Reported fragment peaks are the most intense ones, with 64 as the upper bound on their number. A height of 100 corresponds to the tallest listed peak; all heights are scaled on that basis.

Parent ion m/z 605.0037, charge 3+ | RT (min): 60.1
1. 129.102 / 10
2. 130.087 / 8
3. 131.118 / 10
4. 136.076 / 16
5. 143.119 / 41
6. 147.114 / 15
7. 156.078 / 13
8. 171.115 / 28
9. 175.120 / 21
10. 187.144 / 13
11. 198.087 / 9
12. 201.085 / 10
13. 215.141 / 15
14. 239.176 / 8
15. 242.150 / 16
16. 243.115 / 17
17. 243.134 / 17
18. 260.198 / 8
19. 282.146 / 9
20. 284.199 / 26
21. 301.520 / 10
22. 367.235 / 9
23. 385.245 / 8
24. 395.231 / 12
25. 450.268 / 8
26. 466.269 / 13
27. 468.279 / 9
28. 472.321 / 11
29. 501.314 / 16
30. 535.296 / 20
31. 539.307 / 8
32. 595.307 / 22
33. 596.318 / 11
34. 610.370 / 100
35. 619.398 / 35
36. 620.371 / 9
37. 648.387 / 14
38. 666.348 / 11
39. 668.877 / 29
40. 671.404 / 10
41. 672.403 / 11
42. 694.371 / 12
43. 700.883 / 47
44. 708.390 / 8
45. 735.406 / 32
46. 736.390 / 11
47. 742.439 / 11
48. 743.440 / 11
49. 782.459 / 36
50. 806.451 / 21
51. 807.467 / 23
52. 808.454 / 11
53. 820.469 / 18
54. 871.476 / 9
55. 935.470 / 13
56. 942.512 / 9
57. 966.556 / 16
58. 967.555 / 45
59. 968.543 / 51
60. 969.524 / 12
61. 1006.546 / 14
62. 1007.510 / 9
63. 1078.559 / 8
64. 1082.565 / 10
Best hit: GLLEPPSLAEASLM[Oxidation]QLK (prob. 99%)
Formula: C80H137N19O26S
Error: +10.5 ppm
Bond coverage: 11 of 16
Organism: Homo sapiens
Neutral mass: 1811.989 Da
Residues the ladder does not order: G1-L2, P5-S7, A9-E10, M14-Q15
Marked peaks:
129.102  y1-H2O
130.087  y1-NH3
143.119  a2
147.114  y1
171.115  b2
260.198  y2
282.146  internal PPS
284.199  b3
395.231  b4-H2O
466.269  internal PPSLA
535.296  y4
595.307  y11-NH3^2+
648.387  y5
668.877  y13-CH4SO^2+
694.371  b7
700.883  y13^2+
735.406  y6
806.451  y7
807.467  b8
1006.546  y9

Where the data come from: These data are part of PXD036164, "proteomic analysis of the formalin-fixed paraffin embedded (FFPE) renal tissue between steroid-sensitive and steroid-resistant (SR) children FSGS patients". Sample: Homo sapiens. The sample: material: kidney biopsy, formalin-fixed paraffin-embedded; clinical group: focal segmental glomerulosclerosis (children). Protease used: trypsin. Instrument and fragmentation method: Q Exactive HF, HCD.